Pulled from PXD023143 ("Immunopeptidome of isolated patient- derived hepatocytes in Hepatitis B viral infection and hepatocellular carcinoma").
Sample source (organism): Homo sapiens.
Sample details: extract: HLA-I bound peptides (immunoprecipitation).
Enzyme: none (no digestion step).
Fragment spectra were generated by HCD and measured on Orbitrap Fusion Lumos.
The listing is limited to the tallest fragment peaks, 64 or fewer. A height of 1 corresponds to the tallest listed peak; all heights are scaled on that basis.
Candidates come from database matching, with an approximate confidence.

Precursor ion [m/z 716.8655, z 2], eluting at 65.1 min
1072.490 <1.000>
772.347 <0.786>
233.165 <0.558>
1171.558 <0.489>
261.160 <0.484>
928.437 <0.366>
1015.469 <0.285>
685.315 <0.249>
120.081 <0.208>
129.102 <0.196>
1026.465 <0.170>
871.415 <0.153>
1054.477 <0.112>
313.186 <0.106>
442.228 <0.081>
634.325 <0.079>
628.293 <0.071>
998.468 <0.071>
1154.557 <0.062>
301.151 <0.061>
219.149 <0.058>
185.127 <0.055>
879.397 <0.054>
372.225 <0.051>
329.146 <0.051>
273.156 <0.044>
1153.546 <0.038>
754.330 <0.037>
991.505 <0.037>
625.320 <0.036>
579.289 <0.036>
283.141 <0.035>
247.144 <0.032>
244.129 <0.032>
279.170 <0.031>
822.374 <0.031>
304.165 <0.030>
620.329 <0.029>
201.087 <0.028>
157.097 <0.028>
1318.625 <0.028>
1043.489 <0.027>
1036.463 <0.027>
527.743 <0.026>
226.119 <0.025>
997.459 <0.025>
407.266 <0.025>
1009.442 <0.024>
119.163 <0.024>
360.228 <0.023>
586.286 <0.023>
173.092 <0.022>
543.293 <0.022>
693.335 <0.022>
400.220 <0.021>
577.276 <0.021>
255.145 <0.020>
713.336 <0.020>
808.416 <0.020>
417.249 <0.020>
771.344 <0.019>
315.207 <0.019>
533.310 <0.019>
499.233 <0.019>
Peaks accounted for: 279.170 is y2 +LF; 407.266 is y3 +K; 991.505 is y8; 201.087 is b2 +AE; 329.146 is b3 +Q; 442.228 is b4 +L; 579.289 is b5 +H; 693.335 is b6 +N; 822.374 is b7 +E; 879.397 is b8 +G; 1026.465 is b9 +F; 1154.557 is b10 +K; 634.325 is b11++ +L; 261.160 is y2-H2O; 1009.442 is b9-NH3; 625.320 is b11-H2O++; 173.092 is a2; 301.151 is a3; 998.468 is a9; 120.081 is imm(F)
Rank 1: AEQLHNEGFKLF
Match confidence: firm
Theoretical neutral mass: 1431.7147 Da | Mass error: +1.2 ppm | Share of listed intensity explained: 23% | Protein: Carbamoyl-phosphate synthase [ammonia], mitochondrial (CPS1, P31327) | Position in protein: 1378-1389 | Residues whose order the peaks leave open: A1-E2